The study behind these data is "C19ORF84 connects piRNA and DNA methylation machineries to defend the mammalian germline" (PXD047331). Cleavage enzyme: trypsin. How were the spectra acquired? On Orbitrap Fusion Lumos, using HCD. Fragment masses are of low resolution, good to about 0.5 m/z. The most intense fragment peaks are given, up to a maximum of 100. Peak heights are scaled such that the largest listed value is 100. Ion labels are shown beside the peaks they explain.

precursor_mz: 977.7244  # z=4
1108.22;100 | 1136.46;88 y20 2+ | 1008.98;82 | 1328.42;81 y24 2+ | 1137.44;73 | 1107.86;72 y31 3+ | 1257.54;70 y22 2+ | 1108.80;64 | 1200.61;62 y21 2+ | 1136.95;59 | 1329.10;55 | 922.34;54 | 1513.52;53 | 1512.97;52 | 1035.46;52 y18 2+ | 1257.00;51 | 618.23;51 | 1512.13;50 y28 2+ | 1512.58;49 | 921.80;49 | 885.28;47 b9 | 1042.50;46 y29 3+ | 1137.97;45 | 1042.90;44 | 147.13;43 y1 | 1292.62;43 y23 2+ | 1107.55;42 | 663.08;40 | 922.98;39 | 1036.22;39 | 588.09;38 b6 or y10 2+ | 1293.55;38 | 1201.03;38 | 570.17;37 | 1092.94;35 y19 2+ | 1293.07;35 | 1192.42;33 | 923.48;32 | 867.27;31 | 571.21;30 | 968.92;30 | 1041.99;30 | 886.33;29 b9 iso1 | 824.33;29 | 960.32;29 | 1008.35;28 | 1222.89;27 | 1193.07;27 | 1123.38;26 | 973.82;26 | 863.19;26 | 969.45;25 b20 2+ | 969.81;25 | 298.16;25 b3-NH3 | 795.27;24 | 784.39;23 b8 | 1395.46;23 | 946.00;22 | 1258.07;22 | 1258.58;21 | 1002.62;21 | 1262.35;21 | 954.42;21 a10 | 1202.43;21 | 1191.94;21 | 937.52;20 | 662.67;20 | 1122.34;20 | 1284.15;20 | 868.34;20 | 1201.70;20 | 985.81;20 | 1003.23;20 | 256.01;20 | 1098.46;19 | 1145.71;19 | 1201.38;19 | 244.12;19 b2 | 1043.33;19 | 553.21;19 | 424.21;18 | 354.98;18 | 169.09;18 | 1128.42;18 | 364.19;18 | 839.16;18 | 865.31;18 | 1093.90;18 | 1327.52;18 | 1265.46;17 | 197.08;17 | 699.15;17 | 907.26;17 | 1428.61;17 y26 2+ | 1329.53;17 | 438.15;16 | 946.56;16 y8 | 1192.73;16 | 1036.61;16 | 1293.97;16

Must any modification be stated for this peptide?
Modifications to report: none.

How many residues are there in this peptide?
37 residues in total.

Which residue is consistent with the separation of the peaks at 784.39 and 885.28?
The separation is 100.89, consistent with threonine (T) at residue mass 101.05.

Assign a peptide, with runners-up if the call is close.
* QDAGSEPVTPASLAALQSDVQPVGHDYVEEVRNDEGK [almost certain, 99%]

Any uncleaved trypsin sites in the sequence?
1 left uncut: after R32.

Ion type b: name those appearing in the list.
b2, b8, b9 and b20.